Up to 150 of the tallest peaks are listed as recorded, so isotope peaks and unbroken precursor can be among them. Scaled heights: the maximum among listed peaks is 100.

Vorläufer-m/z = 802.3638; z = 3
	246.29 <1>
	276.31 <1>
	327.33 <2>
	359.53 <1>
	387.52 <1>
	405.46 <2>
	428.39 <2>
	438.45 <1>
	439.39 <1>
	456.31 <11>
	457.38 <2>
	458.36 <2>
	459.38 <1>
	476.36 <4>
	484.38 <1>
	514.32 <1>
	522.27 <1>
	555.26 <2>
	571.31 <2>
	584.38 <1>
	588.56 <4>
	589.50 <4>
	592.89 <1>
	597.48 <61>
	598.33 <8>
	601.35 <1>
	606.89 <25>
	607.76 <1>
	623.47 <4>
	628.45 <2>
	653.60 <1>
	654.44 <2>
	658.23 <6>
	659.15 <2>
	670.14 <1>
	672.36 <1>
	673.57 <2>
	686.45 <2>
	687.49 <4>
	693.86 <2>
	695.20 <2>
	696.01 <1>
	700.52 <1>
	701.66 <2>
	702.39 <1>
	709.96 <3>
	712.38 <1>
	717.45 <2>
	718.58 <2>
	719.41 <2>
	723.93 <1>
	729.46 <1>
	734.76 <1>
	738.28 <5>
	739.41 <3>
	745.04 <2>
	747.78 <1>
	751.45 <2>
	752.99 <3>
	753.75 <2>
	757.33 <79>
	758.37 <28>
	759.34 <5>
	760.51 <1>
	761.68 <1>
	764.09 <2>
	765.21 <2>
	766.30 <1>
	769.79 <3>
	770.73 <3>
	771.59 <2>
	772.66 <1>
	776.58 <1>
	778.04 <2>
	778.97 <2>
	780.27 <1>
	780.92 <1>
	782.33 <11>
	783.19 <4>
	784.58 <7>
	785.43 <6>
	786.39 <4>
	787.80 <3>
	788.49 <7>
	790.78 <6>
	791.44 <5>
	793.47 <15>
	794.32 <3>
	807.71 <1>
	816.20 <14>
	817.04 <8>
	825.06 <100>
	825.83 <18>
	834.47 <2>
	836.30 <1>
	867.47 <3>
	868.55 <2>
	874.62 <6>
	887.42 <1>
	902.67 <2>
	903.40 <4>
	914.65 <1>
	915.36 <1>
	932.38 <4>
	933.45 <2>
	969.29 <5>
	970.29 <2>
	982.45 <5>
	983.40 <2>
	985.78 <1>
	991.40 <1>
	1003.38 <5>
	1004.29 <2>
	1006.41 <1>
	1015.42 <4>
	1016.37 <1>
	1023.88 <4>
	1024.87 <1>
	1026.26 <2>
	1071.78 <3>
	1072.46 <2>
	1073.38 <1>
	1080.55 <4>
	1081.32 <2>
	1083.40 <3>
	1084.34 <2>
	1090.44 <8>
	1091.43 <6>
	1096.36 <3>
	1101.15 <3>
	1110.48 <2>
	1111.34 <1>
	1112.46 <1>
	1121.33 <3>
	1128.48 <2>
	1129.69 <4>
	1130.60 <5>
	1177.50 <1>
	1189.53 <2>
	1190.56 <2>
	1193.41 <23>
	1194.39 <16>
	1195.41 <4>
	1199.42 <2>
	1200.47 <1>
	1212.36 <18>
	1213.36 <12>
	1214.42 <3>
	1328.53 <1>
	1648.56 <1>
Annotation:
  623.47 y5
  738.28 y6
  867.47 y7
  982.45 y8
  1096.36 y9
  1193.41 y10
  597.48 y10^2
  825.06 y14^2
  1003.38 y17^2
  658.23 b5
  757.33 b6
  969.29 b8
  1083.40 b9
  1212.36 b10
  606.89 b10^2
  769.79 b13^2
  1023.88 b17^2
  1080.55 b18^2
  816.20 y14-18^2 or y14-17^2
  659.15 b5 isotope
  739.41 y6 isotope
  758.37 b6 isotope
  868.55 y7 isotope
  970.29 b8 isotope
  983.40 y8 isotope
  1084.34 b9 isotope
  1194.39 y10 isotope
  1213.36 b10 isotope
Proposed sequence: RENEEVPDNEPNDEDTYIVK (99%)
Mods: none; Precursor mass error: +1.2 ppm; Intensity explained: 57%; Cleavages seen: 13 of 19; Source protein: RRM domain-containing protein (BEMITA_LOCUS3482, A0A9P0CDV2); Residues: 89-108; Species: Bemisia tabaci; Neutral mass: 2404.070 Da; Residues whose order the peaks leave open: R1-N3, P7-D8, T16-Y17, V19-K20

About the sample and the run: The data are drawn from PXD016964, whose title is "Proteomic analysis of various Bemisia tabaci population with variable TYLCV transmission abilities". Taxon: Bemisia tabaci. Protease: trypsin. The instrument in this experiment was LTQ Orbitrap Velos. The fragment scans are low resolution (about ±0.5 m/z).